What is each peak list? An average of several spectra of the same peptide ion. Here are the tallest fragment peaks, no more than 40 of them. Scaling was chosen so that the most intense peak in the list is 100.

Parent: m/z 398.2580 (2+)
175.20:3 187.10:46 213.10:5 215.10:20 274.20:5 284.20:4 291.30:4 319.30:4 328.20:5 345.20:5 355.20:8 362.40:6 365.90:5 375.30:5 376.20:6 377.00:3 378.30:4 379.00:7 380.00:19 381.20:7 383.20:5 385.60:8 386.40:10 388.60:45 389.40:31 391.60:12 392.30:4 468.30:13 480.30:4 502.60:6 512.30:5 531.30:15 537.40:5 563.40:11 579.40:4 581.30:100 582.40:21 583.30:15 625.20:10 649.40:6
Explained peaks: 284.20 (y2), 355.20 (y3), 468.30 (y4), 581.30 (y5), 215.10 (b2), 328.20 (b3), 512.30 (b5), 649.40 (b6), 563.40 (y5-H2O), 187.10 (a2), 582.40 (y5 isotope)
Rank 1: TILLAHK
Reliability: 0.65
Also possible: TLLIAHK, probability 0.30
Leucine and isoleucine cannot be told apart here.

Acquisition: The sample is from Schizosaccharomyces pombe. How were the ions fragmented? By CID. Expect fragment mass errors of up to 0.5 m/z.